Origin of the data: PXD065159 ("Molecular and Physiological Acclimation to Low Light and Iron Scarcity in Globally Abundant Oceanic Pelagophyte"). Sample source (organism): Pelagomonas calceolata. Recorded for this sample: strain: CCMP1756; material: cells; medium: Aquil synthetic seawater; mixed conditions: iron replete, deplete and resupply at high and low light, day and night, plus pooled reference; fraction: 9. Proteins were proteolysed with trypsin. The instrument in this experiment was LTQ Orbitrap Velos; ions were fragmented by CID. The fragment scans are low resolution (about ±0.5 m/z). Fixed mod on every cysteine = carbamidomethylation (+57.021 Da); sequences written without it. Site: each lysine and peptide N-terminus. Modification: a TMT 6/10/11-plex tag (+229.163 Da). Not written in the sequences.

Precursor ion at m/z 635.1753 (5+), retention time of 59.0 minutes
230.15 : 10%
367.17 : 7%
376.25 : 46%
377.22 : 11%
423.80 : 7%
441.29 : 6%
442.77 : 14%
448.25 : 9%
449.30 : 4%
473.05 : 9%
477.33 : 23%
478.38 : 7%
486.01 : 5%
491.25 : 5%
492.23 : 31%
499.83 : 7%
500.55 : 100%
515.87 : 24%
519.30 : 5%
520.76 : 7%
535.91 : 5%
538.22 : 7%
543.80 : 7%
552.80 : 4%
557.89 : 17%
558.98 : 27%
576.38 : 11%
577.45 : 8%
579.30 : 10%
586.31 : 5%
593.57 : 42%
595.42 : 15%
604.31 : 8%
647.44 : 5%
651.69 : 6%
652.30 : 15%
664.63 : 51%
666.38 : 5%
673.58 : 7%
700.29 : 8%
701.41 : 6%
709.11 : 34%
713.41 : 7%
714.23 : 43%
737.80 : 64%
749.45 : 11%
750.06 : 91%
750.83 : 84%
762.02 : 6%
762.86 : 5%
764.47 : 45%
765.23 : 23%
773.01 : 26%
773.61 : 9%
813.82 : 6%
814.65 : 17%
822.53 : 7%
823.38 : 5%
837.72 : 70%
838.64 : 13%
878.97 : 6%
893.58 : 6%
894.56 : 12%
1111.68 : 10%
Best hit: DKIIAADCAGAEPVIDDIIKK (0.99)
Mods: only the fixed ones
Formula: C130[13C]16H247N29[15N]4O41S
Mass error: +0.2 ppm
Ion assignments: b5++ = 500.55, y9++ = 750.06, b12++ = 837.72, b10++ = 737.80, y1 = 376.25, b7++ = 593.57, b9++ = 709.11, b11++ = 773.01, y10++ = 814.65, y6++ = 595.42, y7++ = 652.30, y1 iso1 = 377.22, y3++ = 423.80, b8++ = 673.58, b6++ = 535.91